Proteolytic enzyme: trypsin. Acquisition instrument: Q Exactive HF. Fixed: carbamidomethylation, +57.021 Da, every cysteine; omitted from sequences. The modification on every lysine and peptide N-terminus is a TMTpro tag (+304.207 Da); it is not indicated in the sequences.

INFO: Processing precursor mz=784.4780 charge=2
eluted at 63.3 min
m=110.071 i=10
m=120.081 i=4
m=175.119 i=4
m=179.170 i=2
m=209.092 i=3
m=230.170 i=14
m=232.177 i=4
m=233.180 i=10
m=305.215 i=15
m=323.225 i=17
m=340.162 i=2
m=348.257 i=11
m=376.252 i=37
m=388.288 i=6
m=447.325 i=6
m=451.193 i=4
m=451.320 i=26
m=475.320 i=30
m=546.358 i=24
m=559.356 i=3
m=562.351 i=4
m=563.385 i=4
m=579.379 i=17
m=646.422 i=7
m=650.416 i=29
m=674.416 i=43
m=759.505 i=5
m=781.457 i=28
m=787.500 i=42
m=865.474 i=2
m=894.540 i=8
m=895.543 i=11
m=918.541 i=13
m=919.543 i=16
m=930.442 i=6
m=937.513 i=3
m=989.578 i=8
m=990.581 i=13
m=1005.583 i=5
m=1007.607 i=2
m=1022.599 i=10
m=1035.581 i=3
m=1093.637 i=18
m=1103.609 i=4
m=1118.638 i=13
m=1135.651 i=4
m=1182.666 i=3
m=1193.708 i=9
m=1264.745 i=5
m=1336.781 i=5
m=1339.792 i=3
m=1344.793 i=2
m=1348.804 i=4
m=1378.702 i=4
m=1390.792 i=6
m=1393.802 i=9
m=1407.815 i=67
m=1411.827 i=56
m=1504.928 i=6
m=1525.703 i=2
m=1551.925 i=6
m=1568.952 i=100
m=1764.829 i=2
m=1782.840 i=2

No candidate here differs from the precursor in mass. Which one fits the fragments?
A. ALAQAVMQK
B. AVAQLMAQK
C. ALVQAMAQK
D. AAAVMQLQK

Choice B (AVAQLMAQK). Matched b and y ions: 4 for A, 14 for B, 8 for C and 4 for D.

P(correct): 0.99
Peak annotations: [(674.416, "b4"), (787.500, "b5"), (376.252, "b1"), (475.320, "b2"), (650.416, "y3"), (781.457, "y4"), (451.320, "y1"), (546.358, "b3"), (1093.637, "y7"), (579.379, "y2"), (305.215, "whole tag"), (918.541, "b6"), (348.257, "a1"), (1022.599, "y6"), (894.540, "y5"), (989.578, "b7"), (646.422, "a4"), (447.325, "a2"), (759.505, "a5"), (562.351, "y2-NH3")]